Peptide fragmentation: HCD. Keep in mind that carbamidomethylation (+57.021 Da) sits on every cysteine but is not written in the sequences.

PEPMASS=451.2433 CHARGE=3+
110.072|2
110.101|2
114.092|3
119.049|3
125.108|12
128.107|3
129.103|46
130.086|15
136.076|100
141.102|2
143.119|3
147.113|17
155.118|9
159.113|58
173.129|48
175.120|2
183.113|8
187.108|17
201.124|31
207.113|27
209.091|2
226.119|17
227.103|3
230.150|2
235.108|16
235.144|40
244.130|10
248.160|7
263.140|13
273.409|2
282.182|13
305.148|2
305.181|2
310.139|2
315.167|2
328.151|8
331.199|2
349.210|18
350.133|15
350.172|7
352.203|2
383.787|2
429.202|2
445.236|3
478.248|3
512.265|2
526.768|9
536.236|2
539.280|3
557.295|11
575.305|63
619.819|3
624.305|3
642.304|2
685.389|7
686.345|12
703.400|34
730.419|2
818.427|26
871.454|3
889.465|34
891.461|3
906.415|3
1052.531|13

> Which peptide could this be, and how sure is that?
1) LSVYADKPETTK (very high, 99%)

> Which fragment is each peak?
mz,ion
136.08,immonium Y
575.31,y_5
159.11,int. SV-CO
173.13,a_2
129.10,y_1-H2O
235.14,int. VY-CO
889.47,y_8
703.40,y_6
201.12,b_2
207.11,int. YA-CO
818.43,y_7
349.21,y_3
187.11,int. SV
147.11,y_1
235.11,int. YA
130.09,y_1-NH3
350.13,int. YAD
282.18,b_3-H2O
1052.53,y_9
263.14,int. VY
557.30,y_5-H2O
244.13,int. DK
526.77,y_9++
183.11,b_2-H2O
328.15,int. PET
350.17,int. SVY
685.39,y_6-H2O
248.16,y_2
445.24,y_8++
478.25,y_4
871.45,y_8-H2O
227.10,int. PE
619.82,y_11++
352.20,y_6++
315.17,int. ADK
429.20,int. PETT
310.14,int. PET-H2O
331.20,y_3-H2O
230.15,y_2-H2O
209.09,int. PE-H2O

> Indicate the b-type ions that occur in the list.
b2.